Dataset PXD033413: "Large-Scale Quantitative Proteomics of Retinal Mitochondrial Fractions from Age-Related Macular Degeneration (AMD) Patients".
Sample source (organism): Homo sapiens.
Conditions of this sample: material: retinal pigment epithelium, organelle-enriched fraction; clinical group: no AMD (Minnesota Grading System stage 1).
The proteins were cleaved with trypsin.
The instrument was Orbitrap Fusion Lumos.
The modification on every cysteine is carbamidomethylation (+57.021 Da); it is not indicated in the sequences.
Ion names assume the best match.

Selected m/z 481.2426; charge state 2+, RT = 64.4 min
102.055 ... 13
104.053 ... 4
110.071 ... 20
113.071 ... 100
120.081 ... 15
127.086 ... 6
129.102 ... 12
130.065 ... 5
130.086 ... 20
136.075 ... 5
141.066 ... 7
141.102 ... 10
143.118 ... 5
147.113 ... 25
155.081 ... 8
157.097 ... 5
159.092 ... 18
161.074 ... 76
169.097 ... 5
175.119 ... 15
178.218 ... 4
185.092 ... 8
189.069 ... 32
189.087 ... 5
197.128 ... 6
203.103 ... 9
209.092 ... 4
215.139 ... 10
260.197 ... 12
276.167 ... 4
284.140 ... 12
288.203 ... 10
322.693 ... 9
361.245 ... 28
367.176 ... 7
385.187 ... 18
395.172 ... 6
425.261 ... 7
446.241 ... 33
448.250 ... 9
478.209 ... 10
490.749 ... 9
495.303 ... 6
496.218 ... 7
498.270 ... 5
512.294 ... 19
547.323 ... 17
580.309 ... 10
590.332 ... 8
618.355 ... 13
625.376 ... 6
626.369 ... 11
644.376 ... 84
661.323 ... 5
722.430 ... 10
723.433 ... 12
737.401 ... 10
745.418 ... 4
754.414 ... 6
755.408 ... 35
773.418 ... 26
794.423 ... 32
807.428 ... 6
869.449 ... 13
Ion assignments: 102.055 imm E, 104.053 imm M, 129.102 y(1)-H2O, 130.086 y(1)-NH3, 147.113 y(1), 159.092 imm W, 161.074 a(2), 189.069 b(2), 197.128 internal TL-H2O, 215.139 internal TL, 260.197 y(2), 284.140 internal PW, 322.693 y(5)^2, 361.245 y(3), 367.176 internal PWT-H2O, 385.187 internal PWT, 498.270 internal PWTL, 547.323 y(4), 626.369 y(5)-H2O, 644.376 y(5), 755.408 y(6)-H2O, 773.418 y(6)
Shortlist:
1) GMEPWTLK (99%)
Calculated mass: 960.4739 Da | Error: -3.4 ppm | Bond coverage: 6 of 7 | Order not shown by the fragments: G1-M2